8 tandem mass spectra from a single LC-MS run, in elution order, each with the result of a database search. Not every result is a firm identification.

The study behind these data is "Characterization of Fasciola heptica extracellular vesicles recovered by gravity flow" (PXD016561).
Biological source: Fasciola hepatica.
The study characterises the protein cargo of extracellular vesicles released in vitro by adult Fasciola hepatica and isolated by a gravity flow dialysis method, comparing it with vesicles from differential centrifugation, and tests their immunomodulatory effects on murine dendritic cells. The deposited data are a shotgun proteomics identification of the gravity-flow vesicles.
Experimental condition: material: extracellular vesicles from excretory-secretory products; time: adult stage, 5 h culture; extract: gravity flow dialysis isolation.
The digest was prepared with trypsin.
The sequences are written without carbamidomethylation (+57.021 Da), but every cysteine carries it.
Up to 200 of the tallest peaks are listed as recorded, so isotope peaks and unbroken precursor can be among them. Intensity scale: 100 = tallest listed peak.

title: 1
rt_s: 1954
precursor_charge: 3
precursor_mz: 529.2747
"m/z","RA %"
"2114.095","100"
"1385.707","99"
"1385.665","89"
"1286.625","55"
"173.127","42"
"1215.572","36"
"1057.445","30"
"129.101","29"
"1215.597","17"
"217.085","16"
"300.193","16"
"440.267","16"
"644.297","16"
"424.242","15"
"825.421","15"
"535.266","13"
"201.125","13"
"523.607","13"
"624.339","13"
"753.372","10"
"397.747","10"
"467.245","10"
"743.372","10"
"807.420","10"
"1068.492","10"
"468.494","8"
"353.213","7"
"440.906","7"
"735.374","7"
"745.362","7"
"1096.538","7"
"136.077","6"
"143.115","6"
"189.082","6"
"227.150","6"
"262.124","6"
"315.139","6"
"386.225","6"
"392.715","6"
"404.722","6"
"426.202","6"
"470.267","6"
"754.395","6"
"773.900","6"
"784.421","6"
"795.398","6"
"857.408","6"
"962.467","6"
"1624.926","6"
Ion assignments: y3 440.267, y6 825.421, y10 1215.597, y11 1286.625, y12 1385.707, b2 201.125, b3 300.193, y6-H2O 807.420, b4-H2O 353.213, b8-H2O 743.372, a2 173.127, precursor-NH3^3+ 523.607
Match: TVVAFGGEQQEHKR
Assignment confidence: highly likely, 90%
Mods: none | Explained intensity: 36% | From protein: ATP binding cassette subfamily B MDR TAP (D915_007681, A0A4E0R4E4) | Residues the ladder does not order: T1-V2, F5-E8, Q9-E11, H12-R14

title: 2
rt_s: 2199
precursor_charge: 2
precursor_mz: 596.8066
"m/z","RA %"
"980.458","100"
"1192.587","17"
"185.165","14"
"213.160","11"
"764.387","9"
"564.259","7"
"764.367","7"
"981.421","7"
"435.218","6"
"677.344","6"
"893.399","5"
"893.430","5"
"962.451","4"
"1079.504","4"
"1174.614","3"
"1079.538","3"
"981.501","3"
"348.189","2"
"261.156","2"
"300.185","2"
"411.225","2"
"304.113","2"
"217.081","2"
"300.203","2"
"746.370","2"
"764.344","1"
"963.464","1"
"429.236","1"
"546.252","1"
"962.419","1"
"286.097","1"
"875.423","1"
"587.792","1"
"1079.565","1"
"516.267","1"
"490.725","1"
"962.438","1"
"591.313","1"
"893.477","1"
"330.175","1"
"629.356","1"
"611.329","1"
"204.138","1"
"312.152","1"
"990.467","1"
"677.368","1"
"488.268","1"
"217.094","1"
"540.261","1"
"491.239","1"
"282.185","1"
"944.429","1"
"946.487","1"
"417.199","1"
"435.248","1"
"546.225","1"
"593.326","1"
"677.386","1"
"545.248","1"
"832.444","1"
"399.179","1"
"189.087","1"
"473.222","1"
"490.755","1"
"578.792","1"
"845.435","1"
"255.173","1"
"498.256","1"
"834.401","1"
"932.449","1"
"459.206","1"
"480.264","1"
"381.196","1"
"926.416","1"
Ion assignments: y2 204.138, y3 261.156, y4 348.189, y5 435.218, y6 564.259, y7 677.344, y8 764.387, y9 893.430, y10 980.458, y10^2+ 490.725, y11 1079.538, y11^2+ 540.261, b2 213.160, b4 429.236, b5 516.267, b6 629.356, b8 845.435, b9 932.449, y4-H2O 330.175, y6-H2O 546.252, y8-H2O 746.370, y9-H2O 875.423, y10-H2O 962.451, b3-H2O 282.185, b4-H2O 411.225, b5-H2O 498.256, a2 185.165, precursor-H2O^2+ 587.792, SE-CO internal 189.087, SE internal 217.081, SES internal 304.113, SESL internal 417.199
Match: LVSESLESSGGK
Assignment confidence: almost certain, 99%
Mods: none | Explained intensity: 71% | Residues the ladder does not order: G11-K12

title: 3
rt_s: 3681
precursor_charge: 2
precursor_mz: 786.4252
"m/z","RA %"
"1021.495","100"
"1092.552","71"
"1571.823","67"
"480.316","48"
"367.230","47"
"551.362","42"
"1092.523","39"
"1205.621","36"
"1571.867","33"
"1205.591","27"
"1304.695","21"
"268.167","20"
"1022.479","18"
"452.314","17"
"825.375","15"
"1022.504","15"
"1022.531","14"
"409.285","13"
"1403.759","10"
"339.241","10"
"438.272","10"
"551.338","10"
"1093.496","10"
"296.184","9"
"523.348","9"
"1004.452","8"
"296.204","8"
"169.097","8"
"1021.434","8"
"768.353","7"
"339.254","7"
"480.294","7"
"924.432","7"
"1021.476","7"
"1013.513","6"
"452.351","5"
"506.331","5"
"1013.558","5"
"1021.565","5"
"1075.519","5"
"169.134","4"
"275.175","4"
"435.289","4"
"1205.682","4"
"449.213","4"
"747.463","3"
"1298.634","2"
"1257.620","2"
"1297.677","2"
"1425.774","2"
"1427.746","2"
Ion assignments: y2 275.175, y6 768.353, y7 825.375, y8 924.432, y9 1021.495, y10 1092.523, y11 1205.621, y12 1304.695, y13 1403.759, b2 169.097, b3 268.167, b4 367.230, b5 480.316, b6 551.362, b8 747.463, b13 1297.677, y9-NH3 1004.452, y10-NH3 1075.519, a4 339.241, y9 iso1 1022.504
Match: APVVIAPVGSENYQK
Assignment confidence: almost certain, 99%
Mods: none | Explained intensity: 53% | From protein: Galectin domain-containing protein (D915_005908, A0A4E0R8X2) | Residues the ladder does not order: A1-P2, S10-Y13, Q14-K15

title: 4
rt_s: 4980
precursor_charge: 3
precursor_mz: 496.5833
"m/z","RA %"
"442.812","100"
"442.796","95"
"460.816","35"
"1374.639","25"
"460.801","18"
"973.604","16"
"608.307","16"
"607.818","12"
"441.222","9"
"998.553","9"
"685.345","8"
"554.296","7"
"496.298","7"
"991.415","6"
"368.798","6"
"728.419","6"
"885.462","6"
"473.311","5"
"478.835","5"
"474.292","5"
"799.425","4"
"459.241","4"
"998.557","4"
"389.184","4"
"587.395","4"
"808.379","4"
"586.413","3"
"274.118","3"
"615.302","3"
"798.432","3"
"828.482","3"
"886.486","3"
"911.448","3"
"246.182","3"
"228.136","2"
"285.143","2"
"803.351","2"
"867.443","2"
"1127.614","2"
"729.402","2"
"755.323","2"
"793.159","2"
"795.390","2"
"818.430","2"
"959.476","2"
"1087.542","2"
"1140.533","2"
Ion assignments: y3 441.222, y4 554.296, y5 685.345, y6 798.432, y7 885.462, y8 998.553, y10^2+ 607.818, y11 1374.639, b2 274.118, y7-H2O 867.443
Match: LCSELSLMIHER
Assignment confidence: almost certain, 99%
Mods: only the fixed ones | Explained intensity: 18% | From protein: Adaptor protein pacsin (D915_001138, A0A4E0RQB9) | Residues the ladder does not order: S3-E4, H10-R12

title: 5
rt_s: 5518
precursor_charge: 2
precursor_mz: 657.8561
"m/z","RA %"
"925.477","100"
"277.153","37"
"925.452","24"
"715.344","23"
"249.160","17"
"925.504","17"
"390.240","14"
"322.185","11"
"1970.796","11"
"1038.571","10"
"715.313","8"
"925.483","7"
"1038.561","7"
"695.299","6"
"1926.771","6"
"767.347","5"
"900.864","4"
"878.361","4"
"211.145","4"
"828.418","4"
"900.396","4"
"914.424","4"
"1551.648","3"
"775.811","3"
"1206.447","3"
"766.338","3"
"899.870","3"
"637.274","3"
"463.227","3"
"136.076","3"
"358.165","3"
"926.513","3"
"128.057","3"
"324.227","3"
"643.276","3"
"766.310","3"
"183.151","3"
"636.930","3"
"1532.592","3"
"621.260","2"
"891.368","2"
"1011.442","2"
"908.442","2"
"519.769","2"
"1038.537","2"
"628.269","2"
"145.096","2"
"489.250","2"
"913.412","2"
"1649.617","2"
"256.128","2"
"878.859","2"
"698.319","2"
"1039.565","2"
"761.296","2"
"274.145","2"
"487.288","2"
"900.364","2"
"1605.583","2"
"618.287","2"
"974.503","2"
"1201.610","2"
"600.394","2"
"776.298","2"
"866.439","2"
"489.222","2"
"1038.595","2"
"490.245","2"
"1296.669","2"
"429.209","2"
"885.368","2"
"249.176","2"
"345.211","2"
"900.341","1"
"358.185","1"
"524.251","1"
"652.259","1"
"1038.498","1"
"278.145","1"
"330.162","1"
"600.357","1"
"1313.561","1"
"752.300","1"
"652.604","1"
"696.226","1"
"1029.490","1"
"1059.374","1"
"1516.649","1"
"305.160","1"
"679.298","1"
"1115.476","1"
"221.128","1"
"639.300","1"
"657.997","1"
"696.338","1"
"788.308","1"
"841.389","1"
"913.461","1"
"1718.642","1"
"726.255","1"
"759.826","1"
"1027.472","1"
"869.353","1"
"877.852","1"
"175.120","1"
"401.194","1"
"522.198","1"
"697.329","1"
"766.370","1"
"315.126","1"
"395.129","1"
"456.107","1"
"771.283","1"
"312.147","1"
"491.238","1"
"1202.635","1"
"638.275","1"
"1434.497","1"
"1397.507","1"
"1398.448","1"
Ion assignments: y1 175.120, y4 489.250, y5 618.287, y6 715.344, y6^2+ 358.165, y7 828.418, y8 925.477, y9 1038.561, y10 1201.610, b2 277.153, b3 390.240, b4 487.288, y6-H2O 697.329, y6-NH3 698.319, y8-NH3 908.442, a2 249.160, IP-CO internal 183.151, IP internal 211.145, IPL internal 324.227, Imm-Y 136.076, y9 iso1 1039.565
Match: IYIPLPEANER
Assignment confidence: almost certain, 99%
Mods: none | Explained intensity: 47% | From protein: Vacuolar protein-sorting-associated protein 4 (D915_001141, A0A4E0RIW6) | Residues the ladder does not order: A8-E10

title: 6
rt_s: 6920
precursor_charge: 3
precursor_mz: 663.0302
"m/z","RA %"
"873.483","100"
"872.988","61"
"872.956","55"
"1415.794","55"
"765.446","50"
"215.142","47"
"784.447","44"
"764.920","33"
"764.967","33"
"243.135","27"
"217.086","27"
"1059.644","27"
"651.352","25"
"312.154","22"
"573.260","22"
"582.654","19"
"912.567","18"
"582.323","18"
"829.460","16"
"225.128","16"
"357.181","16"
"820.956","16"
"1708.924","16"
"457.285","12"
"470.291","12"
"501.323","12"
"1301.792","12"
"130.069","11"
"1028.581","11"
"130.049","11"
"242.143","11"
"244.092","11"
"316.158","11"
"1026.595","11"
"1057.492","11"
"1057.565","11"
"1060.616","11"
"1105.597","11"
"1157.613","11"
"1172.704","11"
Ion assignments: y7 784.447, y8 912.567, y9 1059.644, y10 1172.704, y12 1415.794, y14^2+ 829.460, y15^2+ 872.988, y15^3+ 582.323, b2 243.135, y14-NH3^2+ 820.956, b2-H2O 225.128, b3-H2O 312.154, a2 215.142, y15^3+ iso1 582.654, y15^2+ iso1 873.483
Match: EISELNELFKPVAELQK
Assignment confidence: highly likely, 90%
Mods: none | Explained intensity: 52% | From protein: Zinc finger CCCH domain-containing protein 15 (D915_000358, A0A4E0RLH0) | Residues the ladder does not order: E1-I2, E4-L5, N6-E7, P11-K17

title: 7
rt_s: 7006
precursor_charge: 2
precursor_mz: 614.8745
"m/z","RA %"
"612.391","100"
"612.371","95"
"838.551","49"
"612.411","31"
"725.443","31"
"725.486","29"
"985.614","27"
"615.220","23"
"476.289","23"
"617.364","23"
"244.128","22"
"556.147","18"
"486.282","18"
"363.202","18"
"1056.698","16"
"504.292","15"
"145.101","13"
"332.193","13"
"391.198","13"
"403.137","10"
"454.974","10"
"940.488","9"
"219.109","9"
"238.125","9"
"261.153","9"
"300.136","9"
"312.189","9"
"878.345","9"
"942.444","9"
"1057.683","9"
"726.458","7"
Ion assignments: y5 612.391, y7 838.551, y8 985.614, b3 244.128, b4 391.198, b6 617.364, a4 363.202
Match: TAAFLLPILNR
Assignment confidence: about even, 45%
Also possible: TAAFLIPIINR (about even, 45%)
Leucine and isoleucine cannot be told apart here.

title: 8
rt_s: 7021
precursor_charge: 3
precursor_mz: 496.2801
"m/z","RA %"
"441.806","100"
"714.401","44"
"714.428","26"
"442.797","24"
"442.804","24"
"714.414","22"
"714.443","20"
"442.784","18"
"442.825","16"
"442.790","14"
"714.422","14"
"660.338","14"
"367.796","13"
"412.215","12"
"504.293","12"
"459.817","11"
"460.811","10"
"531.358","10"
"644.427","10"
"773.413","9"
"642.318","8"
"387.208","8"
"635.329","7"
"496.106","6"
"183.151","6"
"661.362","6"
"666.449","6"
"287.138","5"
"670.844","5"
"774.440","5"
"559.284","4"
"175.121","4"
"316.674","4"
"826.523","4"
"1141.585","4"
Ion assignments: y1 175.121, y6 714.414, b5 559.284, b6 660.338, b7 773.413, y2-NH3 287.138, b6-H2O 642.318
Match: FPSLNTLPLSLER
Assignment confidence: highly likely, 90%
Mods: none | Explained intensity: 13% | From protein: Phosphotransferase (D915_000577, A0A4E0RNQ8) | Residues the ladder does not order: F1-N5, P8-E12